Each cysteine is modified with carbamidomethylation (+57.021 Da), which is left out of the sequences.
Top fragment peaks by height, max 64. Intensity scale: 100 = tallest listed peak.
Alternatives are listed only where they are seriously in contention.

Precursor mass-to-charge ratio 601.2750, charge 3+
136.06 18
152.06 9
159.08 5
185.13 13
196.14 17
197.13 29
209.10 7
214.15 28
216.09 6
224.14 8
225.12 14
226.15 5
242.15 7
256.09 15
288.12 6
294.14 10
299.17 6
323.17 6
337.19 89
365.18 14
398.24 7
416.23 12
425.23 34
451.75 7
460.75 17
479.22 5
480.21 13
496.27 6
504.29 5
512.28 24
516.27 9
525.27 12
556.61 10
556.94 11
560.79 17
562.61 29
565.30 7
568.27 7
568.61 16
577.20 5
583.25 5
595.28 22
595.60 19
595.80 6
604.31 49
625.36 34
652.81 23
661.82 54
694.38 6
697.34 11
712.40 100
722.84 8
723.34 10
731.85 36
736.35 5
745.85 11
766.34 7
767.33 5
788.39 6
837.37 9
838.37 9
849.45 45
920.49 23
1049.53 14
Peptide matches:
1. QLS(+79.97)ADSAEAHSLNVNR(+10.01)	98%
Chemical formula: C63[13C]6H115N20[15N]4O30P; Error: +0.0 ppm; Source protein: Serine/threonine-protein kinase SIK3 (SIK3, Q9Y2K2); Location: 864-879; Order taken from the database: none
Identified fragments: internal-SA = 159.08, y1 = 185.13, internal-AH = 209.10, a2 = 214.15, b2-H2O = 224.14, b2-NH3 = 225.12, b2 = 242.15, internal-SAE = 288.12, y2 = 299.17, y3 = 398.24, y7-H2O 2+ = 416.23, y7 2+ = 425.23, y8-H2O 2+ = 451.75, y8 2+ = 460.75, y4 = 512.28, y9-H2O 2+ = 516.27, y9 2+ = 525.27, y10 2+ = 560.79, parent-H3PO4 3+ = 568.61, b5-H2O = 577.20, parent-NH3 3+ = 595.60, y11 2+ = 604.31, y5 = 625.36, y12-H2O 2+ = 652.81, y12 2+ = 661.82, y6-H2O = 694.38, y13 2+ = 697.34, y6 = 712.40, y14-H3PO4 2+ = 731.85, y15-H3PO4 2+ = 788.39, y15 2+ = 837.37, y7 = 849.45, y8 = 920.49, y9 = 1049.53

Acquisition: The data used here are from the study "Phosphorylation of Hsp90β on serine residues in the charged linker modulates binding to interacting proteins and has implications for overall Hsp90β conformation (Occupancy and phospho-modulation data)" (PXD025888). The sample originates from Homo sapiens. Analysis was carried out on Orbitrap Fusion.